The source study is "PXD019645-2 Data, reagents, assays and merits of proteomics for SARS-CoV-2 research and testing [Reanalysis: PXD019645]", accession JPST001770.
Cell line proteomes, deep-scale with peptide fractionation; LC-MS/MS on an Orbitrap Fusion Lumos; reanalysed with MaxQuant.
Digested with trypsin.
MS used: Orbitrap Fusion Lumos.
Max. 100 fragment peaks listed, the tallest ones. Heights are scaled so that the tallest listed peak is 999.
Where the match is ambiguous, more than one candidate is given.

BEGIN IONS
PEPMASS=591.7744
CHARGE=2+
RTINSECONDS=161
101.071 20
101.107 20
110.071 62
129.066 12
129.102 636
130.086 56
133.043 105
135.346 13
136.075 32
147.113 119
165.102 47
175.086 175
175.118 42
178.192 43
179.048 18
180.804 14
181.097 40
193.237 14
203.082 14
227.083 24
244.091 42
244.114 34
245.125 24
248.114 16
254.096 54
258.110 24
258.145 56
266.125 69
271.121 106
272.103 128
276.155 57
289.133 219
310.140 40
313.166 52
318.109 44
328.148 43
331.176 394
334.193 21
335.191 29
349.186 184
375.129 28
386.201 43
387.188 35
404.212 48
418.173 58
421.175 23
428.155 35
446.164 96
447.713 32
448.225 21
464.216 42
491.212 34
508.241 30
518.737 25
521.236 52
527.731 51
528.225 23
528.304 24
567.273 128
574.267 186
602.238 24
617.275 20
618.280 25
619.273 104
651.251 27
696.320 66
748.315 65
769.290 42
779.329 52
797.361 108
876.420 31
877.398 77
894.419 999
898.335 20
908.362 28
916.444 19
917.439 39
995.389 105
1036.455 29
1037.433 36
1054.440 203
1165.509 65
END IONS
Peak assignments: 147.113 is y(1) | 276.155 is y(2) | 404.212 is y(3) | 567.273 is y(4) | 696.320 is y(5) | 797.361 is y(6) | 894.419 is y(7) | 447.713 is y(7) 2+ | 1054.440 is y(8) | 527.731 is y(8) 2+ | 289.133 is b(2) | 779.329 is b(6) | 1036.455 is b(8) | 129.102 is y(1)-H2O | 130.086 is y(1)-NH3 | 258.145 is y(2)-H2O | 386.201 is y(3)-H2O | 387.188 is y(3)-NH3 | 876.420 is y(7)-H2O | 877.398 is y(7)-NH3 | 1037.433 is y(8)-NH3 | 271.121 is b(2)-H2O | 272.103 is b(2)-NH3 | 101.107 is a(1) | 258.110 is int(QE) | 310.140 is int(PTE-H2O) | 328.148 is int(PTE) | 491.212 is int(PTEY) | 619.273 is int(PTEYQ) | 748.315 is int(PTEYQE) | 101.071 is immonium Q | 133.043 is immonium C(cam) | 136.075 is immonium Y
Call: KC(cam)PTEYQEK
Confidence: 0.99
Modified residues: carbamidomethylation on C2 | Elemental formula: C50H79N13O18S | Matched intensity: 60% | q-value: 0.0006